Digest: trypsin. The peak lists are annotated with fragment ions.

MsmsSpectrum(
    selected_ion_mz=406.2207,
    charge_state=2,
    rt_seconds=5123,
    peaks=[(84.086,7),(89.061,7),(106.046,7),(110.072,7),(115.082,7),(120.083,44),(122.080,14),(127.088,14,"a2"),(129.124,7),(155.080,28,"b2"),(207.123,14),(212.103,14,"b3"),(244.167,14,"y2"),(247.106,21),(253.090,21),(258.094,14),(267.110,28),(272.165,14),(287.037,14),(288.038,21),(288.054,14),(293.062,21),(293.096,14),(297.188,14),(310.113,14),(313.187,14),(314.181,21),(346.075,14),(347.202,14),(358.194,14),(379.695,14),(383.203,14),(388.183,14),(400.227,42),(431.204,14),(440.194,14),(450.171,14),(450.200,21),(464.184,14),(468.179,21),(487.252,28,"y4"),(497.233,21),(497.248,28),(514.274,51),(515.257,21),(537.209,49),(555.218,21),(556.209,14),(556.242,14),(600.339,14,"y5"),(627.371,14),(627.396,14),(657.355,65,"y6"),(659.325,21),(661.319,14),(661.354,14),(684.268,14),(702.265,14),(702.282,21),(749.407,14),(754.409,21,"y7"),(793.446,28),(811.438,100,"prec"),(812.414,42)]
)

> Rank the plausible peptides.
GPGLENPK [high]
Probably co-isolated: HDGGTSFNQPR, charge 3, m/z 405.86; its peaks: b2 253.09, b3 310.11, y3 400.23, b5 468.18, y4 514.27, b6 555.22, b7 702.28